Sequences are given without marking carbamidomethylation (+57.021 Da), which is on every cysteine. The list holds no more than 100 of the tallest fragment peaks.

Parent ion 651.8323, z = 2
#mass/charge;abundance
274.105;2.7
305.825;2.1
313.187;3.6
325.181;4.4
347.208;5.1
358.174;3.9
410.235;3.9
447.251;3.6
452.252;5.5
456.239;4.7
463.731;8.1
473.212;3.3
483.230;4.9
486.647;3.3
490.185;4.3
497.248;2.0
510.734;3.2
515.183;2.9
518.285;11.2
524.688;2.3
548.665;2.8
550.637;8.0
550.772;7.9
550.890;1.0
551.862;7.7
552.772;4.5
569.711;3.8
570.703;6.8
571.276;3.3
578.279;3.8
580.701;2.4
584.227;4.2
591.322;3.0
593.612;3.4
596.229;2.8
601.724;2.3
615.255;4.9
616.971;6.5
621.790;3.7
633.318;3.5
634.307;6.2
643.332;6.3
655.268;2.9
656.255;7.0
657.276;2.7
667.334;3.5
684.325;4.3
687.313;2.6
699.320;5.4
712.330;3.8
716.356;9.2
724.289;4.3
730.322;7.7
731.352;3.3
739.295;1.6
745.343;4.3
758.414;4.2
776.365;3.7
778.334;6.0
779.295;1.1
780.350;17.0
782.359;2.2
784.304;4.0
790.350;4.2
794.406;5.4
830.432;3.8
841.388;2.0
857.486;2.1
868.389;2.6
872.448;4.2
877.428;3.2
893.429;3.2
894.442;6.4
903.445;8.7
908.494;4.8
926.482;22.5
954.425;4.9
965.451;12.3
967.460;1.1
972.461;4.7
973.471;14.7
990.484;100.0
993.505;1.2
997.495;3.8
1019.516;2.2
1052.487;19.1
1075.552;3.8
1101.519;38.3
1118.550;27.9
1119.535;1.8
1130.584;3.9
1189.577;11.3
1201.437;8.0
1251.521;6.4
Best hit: IAQPIM[+15.9949]DASVNK, very high
Mods: oxidation on M6; Chemical formula: C55H95N15O19S; Mass error: -11.4 ppm; Bond coverage: 8 of 11; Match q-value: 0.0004; Measured neutral mass: 1301.650 Da
Peak labels:
* 447.25 = y4+
* 518.29 = y5+ +A
* 633.32 = y6+ +D
* 780.35 = y7+ +M[+15.9949]
* 893.43 = y8+ +I
* 990.48 = y9+ +P
* 1118.55 = y10+ +Q
* 1189.58 = y11+ +A
* 313.19 = b3+ +IAQ
* 410.24 = b4+ +P
* 716.36 = y7-CH4SO+
* 926.48 = y9-CH4SO+
* 972.46 = y9-H2O+
* 973.47 = y9-NH3+
* 1101.52 = y10-NH3+
* 550.77 = y10-H2O++
* 643.33 = p-NH3++
* 358.17 = internal PIM[+15.9949]

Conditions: Enzymatic digestion was performed using trypsin. Instrument: timsTOF Pro.